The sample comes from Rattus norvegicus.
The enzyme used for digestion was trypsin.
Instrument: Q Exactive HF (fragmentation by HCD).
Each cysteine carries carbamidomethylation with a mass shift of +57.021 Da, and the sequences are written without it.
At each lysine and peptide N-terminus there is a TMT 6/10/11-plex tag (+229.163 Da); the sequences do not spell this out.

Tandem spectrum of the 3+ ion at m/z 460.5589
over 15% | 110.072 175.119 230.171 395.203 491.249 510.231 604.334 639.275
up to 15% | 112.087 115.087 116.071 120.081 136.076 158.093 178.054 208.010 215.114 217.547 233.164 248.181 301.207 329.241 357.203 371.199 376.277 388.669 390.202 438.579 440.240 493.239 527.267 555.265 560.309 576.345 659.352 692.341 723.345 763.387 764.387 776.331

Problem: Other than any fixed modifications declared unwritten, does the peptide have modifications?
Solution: No modification to report.

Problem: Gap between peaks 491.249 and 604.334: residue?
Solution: Peak-to-peak difference 113.085; matches leucine or isoleucine (L/I), residue mass 113.084.

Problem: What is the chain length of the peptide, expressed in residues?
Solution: The peptide has 9 residues.

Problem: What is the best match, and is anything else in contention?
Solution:
- CTLHEDYGR 0.99

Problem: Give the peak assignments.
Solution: 110.072: imm(H), 112.087: imm(R-NH3), 136.076: imm(Y), 158.093: y1-NH3, 175.119: y1, 215.114: y2-NH3, 230.171: whole tag, 371.199: b4^2, 388.669: y6^2, 390.202: b1, 395.203: y3, 491.249: b2, 493.239: b6^2, 510.231: y4, 604.334: b3, 639.275: y5, 776.331: y6